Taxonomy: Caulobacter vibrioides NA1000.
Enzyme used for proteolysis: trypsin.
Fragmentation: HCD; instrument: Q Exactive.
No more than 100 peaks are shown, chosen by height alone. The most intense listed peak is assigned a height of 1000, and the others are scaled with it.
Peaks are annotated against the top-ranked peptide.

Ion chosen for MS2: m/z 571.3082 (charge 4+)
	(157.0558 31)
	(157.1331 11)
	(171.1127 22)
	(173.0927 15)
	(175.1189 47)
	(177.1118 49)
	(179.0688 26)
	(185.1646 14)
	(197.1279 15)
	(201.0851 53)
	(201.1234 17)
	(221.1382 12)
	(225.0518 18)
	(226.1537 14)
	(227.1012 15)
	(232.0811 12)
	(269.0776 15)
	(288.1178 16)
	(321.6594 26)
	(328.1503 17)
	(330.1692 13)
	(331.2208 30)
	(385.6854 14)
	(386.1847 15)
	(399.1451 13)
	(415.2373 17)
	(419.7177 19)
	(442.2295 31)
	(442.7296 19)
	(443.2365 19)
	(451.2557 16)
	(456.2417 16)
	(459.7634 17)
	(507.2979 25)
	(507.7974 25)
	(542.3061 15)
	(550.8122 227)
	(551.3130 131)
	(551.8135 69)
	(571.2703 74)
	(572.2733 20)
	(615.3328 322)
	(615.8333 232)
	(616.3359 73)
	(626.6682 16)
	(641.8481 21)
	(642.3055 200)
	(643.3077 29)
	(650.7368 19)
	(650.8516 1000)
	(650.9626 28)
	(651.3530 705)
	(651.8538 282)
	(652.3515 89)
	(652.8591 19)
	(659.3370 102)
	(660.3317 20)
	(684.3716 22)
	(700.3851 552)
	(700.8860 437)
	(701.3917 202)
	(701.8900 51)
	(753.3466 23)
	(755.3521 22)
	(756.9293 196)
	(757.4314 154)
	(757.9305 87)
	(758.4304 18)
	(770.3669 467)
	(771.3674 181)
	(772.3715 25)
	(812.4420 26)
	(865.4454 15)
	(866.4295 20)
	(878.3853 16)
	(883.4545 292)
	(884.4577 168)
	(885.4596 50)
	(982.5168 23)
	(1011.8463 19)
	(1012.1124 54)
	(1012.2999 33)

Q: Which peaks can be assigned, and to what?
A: y11^2 650.8516, y11^2 13C 651.3530, y12^2 700.3851, b7 770.3669, y12^2 13C 700.8860, y10^2 615.3328, b8 883.4545, y11^2 13C2 651.8538, y10^2 13C 615.8333, y9^2 550.8122, y12^2 13C2 701.3917, b6 642.3055, y13^2 756.9293, b7 13C 771.3674, b8 13C 884.4577, y13^2 13C 757.4314, y9^2 13C 551.3130, y11^2 13C3 652.3515, y13^2 13C2 757.9305, y10^2 13C2 616.3359, y9^2 13C2 551.8135, internal AE 201.0851, y12^2 13C3 701.8900, b8 13C2 885.4596, y1 175.1189, b8^2 442.2295, y2 331.2208, b6 13C 643.3077, b6^2 321.6594, y6-NH3 812.4420, y8^2 507.2979, y8^2 13C 507.7974, b7 13C2 772.3715, b7-NH3 753.3466, b9 982.5168, y5-NH3 684.3716, internal VA 171.1127, y11-H2O^2 641.8481, b8-NH3 866.4295, b8^2 13C 442.7296, y13^2 13C3 758.4304, internal SI 201.1234, internal PET 328.1503, y6^2 415.2373, internal TDA 288.1178, b4 456.2417, b8-H2O 865.4454, y9-NH3^2 542.3061, internal AE-CO 173.0927, internal PE 227.1012, b7^2 385.6854, b2 226.1537

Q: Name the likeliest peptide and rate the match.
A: KPETDAQLVAESIAQQLERR - near certain, 99%

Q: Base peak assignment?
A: For m/z 650.8516, the assignment is y11^2: the last 11 residues (AESIAQQLERR), charge 2+.